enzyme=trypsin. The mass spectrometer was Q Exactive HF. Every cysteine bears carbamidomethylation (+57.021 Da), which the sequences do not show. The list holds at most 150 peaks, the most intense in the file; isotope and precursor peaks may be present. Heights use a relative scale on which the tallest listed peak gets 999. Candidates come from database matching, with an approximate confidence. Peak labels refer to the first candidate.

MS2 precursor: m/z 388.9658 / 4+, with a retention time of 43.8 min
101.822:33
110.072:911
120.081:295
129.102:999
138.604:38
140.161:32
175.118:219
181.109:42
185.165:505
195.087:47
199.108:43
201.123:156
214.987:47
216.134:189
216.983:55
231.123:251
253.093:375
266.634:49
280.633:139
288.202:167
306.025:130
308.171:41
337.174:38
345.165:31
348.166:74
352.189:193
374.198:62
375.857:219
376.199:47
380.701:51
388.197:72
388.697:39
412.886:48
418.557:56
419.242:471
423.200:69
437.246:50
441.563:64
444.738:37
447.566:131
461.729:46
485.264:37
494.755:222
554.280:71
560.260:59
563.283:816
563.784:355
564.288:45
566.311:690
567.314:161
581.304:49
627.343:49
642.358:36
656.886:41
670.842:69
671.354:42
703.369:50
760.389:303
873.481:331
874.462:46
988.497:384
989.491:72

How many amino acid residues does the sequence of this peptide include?
13 residues in total.

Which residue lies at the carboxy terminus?
The residue is arginine (R).

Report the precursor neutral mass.
That works out to 1551.834 Da: (m/z − 1.00728) × 4.

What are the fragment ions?
175.118 (y1), 288.202 (y2), 419.242 (y3), 566.311 (y4), 703.369 (y5), 352.189 (y5^2), 760.389 (y6), 380.701 (y6^2), 873.481 (y7), 437.246 (y7^2), 988.497 (y8), 494.755 (y8^2), 563.283 (y9^2), 375.857 (y9^3), 418.557 (y10^3), 670.842 (y11^2), 447.566 (y11^3), 485.264 (y12^3), 554.280 (y9-H2O^2), 185.165 (a2), 195.087 (internal-GH), 201.123 (internal-IS), 216.134 (internal-SK), 253.093 (internal-HD), 308.171 (internal-LGH), 423.200 (internal-HDLG), 110.072 (H immonium), 120.081 (F immonium), 563.784 (y9^2 13C), 564.288 (y9^2 13C2), 567.314 (y4 13C)

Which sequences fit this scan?
VISKHDLGHFMLR (0.99)

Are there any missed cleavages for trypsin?
Uncut after K4; total 1.

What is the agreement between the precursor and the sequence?
Calculated m/z: 388.9659; error: -0.2 ppm.